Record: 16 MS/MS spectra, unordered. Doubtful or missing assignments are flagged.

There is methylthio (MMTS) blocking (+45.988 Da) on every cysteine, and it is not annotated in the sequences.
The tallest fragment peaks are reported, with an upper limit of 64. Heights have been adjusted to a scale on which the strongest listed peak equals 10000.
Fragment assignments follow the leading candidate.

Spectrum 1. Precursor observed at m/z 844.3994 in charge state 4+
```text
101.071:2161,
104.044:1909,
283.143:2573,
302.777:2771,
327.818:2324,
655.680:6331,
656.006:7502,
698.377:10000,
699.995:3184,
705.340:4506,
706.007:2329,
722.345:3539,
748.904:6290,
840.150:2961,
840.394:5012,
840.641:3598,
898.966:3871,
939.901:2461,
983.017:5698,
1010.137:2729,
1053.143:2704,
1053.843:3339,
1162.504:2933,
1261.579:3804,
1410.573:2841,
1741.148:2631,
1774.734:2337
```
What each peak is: 698.38 [y14++], 748.90 [y15++], 898.97 [y17++], 983.02 [y19++], 655.68 [y19+++], 705.34 [y20+++], 1010.14 [y28+++], 1162.50 [b10], 1261.58 [b11], 1410.57 [b12], 939.90 [b16++], 840.15 [precursor-NH3++++], 101.07 [Q immonium], 840.39 [precursor-NH3++++ isotope], 840.64 [precursor-NH3++++ 2nd isotope]
First choice: AFQYVETHGEVCPANWTPDSPTIKPSPAASK, toss-up, 60%; none of these, toss-up, 40%

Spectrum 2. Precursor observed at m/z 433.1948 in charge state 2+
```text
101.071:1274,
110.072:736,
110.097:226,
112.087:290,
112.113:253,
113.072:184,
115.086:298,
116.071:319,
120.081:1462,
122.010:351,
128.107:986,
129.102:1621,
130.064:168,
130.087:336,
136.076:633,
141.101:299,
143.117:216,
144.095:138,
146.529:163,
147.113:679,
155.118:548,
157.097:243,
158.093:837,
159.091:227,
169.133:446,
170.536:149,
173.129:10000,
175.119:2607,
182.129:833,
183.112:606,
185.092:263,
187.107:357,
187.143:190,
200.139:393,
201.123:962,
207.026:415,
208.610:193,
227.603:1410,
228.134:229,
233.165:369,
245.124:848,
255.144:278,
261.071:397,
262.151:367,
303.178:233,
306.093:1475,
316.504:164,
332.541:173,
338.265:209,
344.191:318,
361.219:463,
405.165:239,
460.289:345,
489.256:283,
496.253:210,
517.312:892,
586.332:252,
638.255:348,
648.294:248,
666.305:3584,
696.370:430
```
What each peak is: 175.12 [y1], 303.18 [y3], 489.26 [y4], 638.26 [y5], 228.13 [b2], 158.09 [y1-NH3], 101.07 [a1], 200.14 [a2], 112.09 [R-NH3 immonium], 159.09 [W immonium]
First choice: QVCWGAR, very likely, 90%

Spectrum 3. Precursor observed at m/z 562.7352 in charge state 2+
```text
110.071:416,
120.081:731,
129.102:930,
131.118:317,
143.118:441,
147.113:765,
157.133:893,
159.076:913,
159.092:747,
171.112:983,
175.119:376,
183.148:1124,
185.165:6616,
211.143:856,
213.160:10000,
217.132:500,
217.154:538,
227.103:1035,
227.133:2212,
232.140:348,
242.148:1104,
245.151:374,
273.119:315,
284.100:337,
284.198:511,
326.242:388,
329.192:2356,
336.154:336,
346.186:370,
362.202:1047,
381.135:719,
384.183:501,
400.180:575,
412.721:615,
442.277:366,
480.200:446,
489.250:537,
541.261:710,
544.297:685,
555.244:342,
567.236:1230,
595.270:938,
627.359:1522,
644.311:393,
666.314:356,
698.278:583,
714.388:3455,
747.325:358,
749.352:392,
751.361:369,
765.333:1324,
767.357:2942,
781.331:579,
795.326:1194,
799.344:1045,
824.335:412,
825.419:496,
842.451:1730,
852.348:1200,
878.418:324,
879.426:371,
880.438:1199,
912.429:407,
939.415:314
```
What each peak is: 175.12 [y1], 232.14 [y2], 381.14 [y3], 480.20 [y4], 567.24 [y5], 698.28 [y6], 795.33 [y7], 852.35 [y8], 159.08 [b2], 273.12 [b3]
First choice: TGNGPMSVCGR, very likely, 90%

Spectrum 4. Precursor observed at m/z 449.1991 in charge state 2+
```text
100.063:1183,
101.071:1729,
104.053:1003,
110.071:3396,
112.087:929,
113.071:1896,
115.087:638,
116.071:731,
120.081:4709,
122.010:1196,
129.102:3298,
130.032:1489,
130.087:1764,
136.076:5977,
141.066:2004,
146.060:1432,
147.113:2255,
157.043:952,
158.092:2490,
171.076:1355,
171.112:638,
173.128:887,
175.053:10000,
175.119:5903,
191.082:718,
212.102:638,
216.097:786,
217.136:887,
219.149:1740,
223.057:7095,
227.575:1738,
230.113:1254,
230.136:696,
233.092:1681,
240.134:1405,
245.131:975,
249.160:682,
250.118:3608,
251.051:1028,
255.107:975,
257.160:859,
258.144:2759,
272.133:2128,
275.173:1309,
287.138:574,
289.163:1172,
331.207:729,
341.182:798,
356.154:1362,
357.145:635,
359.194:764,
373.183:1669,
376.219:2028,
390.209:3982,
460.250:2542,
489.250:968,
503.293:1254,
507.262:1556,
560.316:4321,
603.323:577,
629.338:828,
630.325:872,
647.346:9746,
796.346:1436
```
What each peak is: 175.12 [y1], 289.16 [y2], 390.21 [y3], 503.29 [y4], 560.32 [y5], 647.35 [y6], 796.35 [y7], 251.05 [b2], 158.09 [y1-NH3], 272.13 [y2-NH3], 373.18 [y3-NH3], 629.34 [y6-H2O], 630.33 [y6-NH3], 223.06 [a2], 240.13 [int(SGL-H2O)], 258.14 [int(SGL)], 359.19 [int(SGLT)], 112.09 [R-NH3 immonium]
First choice: TCSGLTNR, near certain, 99%

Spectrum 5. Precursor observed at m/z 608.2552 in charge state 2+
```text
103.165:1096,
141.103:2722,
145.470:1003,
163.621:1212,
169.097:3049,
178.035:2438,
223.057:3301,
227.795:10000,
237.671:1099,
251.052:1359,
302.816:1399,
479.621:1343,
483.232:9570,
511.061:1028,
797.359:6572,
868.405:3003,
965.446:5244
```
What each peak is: 797.36 [y7], 868.41 [y8], 965.45 [y9], 483.23 [y9++], 251.05 [b2], 223.06 [a2], 141.10 [int(PA-CO)], 169.10 [int(PA)]
First choice: CTPACISFGPK, very likely, 90%

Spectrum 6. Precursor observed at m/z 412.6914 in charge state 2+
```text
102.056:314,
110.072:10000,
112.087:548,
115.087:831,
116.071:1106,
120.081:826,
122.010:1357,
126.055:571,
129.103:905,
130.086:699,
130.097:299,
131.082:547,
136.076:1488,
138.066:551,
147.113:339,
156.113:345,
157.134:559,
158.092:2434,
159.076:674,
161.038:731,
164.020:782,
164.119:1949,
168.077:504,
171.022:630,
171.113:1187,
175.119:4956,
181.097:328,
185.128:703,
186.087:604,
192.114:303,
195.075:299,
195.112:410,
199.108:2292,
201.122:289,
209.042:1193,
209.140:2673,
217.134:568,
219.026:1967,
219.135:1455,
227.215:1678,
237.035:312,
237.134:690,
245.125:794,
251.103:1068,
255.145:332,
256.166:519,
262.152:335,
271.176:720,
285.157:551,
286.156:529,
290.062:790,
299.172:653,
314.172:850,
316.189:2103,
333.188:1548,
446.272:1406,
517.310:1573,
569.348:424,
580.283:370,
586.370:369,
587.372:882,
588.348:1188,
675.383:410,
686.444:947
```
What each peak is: 175.12 [y1], 262.15 [y2], 333.19 [y3], 446.27 [y4], 517.31 [y5], 588.35 [y6], 675.38 [y7], 237.04 [b2], 158.09 [y1-NH3], 245.13 [y2-NH3], 219.03 [b2-H2O], 290.06 [b3-H2O], 122.01 [a1], 209.04 [a2], 256.17 [int(AAL)], 112.09 [R-NH3 immonium]
First choice: CSAALASR, near certain, 99%

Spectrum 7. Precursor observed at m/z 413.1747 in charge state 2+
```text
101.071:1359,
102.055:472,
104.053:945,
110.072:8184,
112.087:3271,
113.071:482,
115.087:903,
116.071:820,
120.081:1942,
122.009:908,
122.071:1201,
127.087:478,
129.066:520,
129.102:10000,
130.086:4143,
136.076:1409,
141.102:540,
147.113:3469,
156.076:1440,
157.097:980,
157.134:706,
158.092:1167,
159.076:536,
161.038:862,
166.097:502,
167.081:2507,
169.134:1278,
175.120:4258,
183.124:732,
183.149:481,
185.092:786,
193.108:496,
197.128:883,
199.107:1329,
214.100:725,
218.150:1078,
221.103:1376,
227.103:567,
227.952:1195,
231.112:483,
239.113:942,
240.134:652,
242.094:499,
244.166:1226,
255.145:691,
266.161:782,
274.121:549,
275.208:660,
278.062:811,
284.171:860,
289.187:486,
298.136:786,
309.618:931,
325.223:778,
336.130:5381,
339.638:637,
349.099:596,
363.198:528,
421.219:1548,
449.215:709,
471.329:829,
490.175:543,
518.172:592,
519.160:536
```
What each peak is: 147.11 [y1], 218.15 [y2], 289.19 [y3], 129.10 [y1-H2O], 130.09 [y1-NH3], 242.09 [b2-H2O], 519.16 [b4-H2O], 101.07 [a1], 104.05 [M immonium]
First choice: QMCQAAK, likely, 80%; none of these, long shot, 20%

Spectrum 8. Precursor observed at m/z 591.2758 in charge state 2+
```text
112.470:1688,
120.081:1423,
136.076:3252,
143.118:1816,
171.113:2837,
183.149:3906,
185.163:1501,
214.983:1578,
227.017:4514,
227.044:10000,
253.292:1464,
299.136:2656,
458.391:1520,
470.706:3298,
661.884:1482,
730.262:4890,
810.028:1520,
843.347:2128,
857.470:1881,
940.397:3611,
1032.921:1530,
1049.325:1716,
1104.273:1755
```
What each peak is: 730.26 [y5], 843.35 [y6], 940.40 [y7], 470.71 [y7++], 171.11 [b2], 143.12 [a2], 136.08 [Y immonium]
First choice: GLAPIECYNR, very likely, 90%

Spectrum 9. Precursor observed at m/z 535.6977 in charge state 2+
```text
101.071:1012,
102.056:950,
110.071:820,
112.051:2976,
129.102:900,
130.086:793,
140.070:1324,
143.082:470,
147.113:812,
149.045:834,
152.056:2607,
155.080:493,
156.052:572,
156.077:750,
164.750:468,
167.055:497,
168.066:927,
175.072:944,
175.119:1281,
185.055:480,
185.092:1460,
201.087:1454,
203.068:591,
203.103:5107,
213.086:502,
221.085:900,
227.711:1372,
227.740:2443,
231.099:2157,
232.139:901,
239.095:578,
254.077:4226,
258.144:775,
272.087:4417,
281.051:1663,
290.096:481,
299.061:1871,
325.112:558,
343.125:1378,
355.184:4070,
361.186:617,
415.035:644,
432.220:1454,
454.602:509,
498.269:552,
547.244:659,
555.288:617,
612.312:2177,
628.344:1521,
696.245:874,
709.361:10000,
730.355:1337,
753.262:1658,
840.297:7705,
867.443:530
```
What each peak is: 175.12 [y1], 232.14 [y2], 361.19 [y3], 432.22 [y4], 547.24 [y5], 696.25 [y6], 753.26 [y7], 840.30 [y8], 231.10 [b2], 213.09 [b2-H2O], 203.10 [a2], 102.06 [E immonium]
First choice: TESGCDAEGR, near certain, 99%

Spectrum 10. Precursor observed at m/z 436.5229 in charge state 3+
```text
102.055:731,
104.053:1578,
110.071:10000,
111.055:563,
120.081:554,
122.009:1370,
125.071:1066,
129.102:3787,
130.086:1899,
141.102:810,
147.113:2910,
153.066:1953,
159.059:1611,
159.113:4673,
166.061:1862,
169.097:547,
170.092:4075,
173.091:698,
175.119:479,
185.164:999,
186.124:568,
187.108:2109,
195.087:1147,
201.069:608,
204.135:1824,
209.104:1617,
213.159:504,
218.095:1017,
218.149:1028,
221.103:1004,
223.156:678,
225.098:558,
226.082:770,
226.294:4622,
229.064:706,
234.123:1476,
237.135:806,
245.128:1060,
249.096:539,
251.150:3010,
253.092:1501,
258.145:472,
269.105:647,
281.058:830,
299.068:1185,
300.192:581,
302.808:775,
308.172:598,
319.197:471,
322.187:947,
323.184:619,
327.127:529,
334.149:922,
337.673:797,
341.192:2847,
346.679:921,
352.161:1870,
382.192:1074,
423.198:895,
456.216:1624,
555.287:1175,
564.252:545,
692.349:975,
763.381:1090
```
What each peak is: 147.11 [y1], 218.15 [y2], 319.20 [y3], 251.15 [b2], 382.19 [b3], 129.10 [y1-H2O], 130.09 [y1-NH3], 223.16 [a2], 102.06 [E immonium], 104.05 [M immonium], 110.07 [H immonium]
First choice: IHMGSCAENTAK, very likely, 90%

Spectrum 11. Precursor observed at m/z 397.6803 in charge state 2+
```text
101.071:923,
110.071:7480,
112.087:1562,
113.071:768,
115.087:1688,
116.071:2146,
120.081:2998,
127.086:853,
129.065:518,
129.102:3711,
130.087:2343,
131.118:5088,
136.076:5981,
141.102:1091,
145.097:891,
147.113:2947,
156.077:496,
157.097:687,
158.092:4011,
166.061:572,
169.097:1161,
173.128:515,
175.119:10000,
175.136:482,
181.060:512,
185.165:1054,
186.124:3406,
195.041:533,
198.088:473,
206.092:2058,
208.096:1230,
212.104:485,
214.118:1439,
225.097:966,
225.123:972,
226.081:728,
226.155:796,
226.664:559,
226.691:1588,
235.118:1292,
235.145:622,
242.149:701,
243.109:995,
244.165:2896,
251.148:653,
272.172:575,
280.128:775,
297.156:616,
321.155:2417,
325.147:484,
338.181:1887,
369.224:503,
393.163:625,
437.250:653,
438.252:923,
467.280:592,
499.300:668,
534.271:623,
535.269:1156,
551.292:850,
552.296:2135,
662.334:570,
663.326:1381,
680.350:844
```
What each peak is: 147.11 [y1], 244.17 [y2], 393.16 [y3], 129.10 [y1-H2O], 130.09 [y1-NH3], 226.16 [y2-H2O], 173.13 [a2]
First choice: ISSNCPK, likely, 80%; none of these, long shot, 20%

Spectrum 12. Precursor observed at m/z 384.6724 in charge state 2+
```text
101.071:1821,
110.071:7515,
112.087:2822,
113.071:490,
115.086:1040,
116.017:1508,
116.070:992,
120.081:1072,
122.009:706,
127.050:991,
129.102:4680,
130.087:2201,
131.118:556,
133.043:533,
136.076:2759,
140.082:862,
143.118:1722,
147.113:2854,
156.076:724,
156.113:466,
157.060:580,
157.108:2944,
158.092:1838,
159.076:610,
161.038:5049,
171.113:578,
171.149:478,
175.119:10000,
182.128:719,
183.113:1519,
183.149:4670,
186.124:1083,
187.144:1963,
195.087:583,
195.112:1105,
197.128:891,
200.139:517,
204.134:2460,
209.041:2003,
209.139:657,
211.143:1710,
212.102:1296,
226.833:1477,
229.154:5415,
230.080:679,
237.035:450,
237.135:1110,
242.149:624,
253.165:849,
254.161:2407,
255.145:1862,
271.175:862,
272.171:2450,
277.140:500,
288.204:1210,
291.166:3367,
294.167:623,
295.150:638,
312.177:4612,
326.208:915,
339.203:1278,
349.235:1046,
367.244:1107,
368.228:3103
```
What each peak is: 147.11 [y1], 204.13 [y2], 291.17 [y3], 237.04 [b2], 129.10 [y1-H2O], 130.09 [y1-NH3], 186.12 [y2-H2O], 209.04 [a2]
First choice: SCAGISGK, very likely, 90%

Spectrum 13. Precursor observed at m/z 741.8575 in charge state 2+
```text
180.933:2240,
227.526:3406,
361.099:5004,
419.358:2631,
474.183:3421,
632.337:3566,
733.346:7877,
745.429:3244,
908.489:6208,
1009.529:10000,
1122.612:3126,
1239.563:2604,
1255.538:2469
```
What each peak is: 632.34 [y6], 908.49 [y8], 1009.53 [y9], 1122.61 [y10], 361.10 [b3], 474.18 [b4], 733.35 [precursor-NH3++]
First choice: CPNLTYLNLSGNK, very likely, 90%

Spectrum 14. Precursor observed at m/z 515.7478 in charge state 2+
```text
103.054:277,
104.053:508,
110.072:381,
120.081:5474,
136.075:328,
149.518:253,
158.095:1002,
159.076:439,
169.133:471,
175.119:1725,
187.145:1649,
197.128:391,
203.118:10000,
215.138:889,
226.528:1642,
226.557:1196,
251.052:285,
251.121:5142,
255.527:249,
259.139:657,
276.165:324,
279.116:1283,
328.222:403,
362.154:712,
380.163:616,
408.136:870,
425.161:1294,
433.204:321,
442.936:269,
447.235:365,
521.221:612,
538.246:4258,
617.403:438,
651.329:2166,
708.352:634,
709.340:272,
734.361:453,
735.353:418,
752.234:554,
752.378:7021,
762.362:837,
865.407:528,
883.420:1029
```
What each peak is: 175.12 [y1], 276.17 [y2], 425.16 [y3], 538.25 [y4], 651.33 [y5], 752.38 [y6], 883.42 [y7], 279.12 [b2], 380.16 [b3], 158.10 [y1-NH3], 259.14 [y2-NH3], 408.14 [y3-NH3], 521.22 [y4-NH3], 734.36 [y6-H2O], 735.35 [y6-NH3], 865.41 [y7-H2O], 433.20 [y7-H2O++], 362.15 [b3-H2O], 251.12 [a2], 187.15 [int(TI-CO)], 197.13 [int(TI-H2O)], 215.14 [int(TI)], 251.05 [int(CT)], 328.22 [int(TIL)], 104.05 [M immonium], 120.08 [F immonium]
First choice: FMTILCTR, near certain, 99%

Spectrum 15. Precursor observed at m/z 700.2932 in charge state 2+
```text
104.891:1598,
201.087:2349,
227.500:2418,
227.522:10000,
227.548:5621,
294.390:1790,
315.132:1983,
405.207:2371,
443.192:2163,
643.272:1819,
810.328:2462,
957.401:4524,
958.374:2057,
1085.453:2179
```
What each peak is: 405.21 [y3], 810.33 [y6], 957.40 [y7], 1085.45 [y8], 643.27 [y10++], 315.13 [b4], 443.19 [b5], 201.09 [int(AE)]
First choice: GGAEQFM[+15.9949]EETER, very likely, 90%

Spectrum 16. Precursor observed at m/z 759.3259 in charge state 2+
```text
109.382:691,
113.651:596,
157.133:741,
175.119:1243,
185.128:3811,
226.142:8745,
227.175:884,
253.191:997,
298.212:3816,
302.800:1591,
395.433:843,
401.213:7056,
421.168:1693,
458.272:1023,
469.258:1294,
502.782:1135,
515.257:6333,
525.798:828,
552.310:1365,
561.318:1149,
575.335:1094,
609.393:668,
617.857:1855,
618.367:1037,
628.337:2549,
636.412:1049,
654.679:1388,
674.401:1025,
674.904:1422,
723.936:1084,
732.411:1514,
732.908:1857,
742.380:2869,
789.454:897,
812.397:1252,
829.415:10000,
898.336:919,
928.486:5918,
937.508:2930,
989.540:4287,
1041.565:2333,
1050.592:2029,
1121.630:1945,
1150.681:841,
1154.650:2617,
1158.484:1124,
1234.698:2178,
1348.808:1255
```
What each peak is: 175.12 [y1], 421.17 [y3], 898.34 [y7], 1158.48 [y9]
First choice: MVEFLQCTVPCR, very likely, 90%

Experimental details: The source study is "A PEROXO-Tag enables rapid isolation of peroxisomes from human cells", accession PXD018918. The analysed material came from Homo sapiens. Experimental condition: strain: HEK293T; material: whole-cell lysate; extract: none (whole-cell digest); pool: Control-PEROXO and HA-PEROXO cells combined, high pH fractionated. Proteolysis was carried out with trypsin. Note that the instrument was Q Exactive HF-X.